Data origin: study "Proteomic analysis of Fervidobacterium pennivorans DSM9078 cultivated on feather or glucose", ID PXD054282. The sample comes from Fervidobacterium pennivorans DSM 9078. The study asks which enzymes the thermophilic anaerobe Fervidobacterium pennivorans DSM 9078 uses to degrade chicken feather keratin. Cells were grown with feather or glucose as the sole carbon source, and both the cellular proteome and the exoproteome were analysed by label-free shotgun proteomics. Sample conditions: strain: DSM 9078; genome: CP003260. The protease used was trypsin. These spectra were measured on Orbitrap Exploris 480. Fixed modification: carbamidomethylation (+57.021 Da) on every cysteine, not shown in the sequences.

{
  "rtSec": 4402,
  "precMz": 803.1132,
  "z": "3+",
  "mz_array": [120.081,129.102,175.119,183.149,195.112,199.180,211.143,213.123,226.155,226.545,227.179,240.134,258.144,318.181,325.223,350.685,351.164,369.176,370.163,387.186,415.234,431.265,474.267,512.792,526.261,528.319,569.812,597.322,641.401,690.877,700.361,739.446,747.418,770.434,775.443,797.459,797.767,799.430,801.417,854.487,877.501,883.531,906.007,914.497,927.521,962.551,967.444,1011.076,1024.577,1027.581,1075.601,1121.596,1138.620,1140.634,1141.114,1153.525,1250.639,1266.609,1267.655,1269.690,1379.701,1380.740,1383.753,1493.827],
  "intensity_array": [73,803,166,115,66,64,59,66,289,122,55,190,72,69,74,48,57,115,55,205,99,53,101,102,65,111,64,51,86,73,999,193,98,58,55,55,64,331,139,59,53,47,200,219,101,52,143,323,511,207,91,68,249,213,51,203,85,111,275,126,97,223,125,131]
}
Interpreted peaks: 700.361 -> y(6)+, 1024.577 -> y(9)+, 799.430 -> y(7)+, 1011.076 -> y(18)++, 226.155 -> int PK, 1267.655 -> y(11)+, 1138.620 -> y(10)+, 1380.740 -> y(12)+, 914.497 -> b(8)+, 1027.581 -> b(9)+, 387.186 -> b(3)+, 906.007 -> y(16)++, 240.134 -> b(2)-H2O+, 175.119 -> y(1)+, 801.417 -> b(7)+, 1493.827 -> y(13)+, 1383.753 -> b(12)+, 369.176 -> b(3)-H2O+, 183.149 -> int PI-CO, 528.319 -> int PIGFI, 512.792 -> y(9)++, 474.267 -> y(4)+, 927.521 -> y(8)+, 415.234 -> int PIGF, 747.418 -> y(13)++, 1075.601 -> y(19)++, 641.401 -> int PIGFII, 1250.639 -> y(11)-NH3+, 325.223 -> int PKV, 120.081 -> immonium F, 690.877 -> y(12)++, 258.144 -> b(2)+, 318.181 -> int IGF, 1121.596 -> y(10)-NH3+, 569.812 -> y(10)++, 211.143 -> int PI, 854.487 -> b(15)++, 370.163 -> b(3)-NH3+, 431.265 -> int IGFI, 877.501 -> y(15)++, 962.551 -> y(17)++, 597.322 -> b(5)+, 350.685 -> y(6)++
Best hit: KEEPIGFIIIENPKVPEVAER (almost certain)
Elemental formula: C110H179N27O33
Theoretical neutral mass: 2406.3159 Da
Precursor error: +0.8 ppm
Intensity explained: 72%
Backbone bonds with an ion: 16 of 20
From protein: CheY-like receiver domain-containing protein (Ferpe_1330, H9UD14)
Location: 253-273
Species: Fervidobacterium pennivorans
Observed mass: 2406.318 Da
Residues the ladder does not order: K1-E2, P16-E17, V18-E20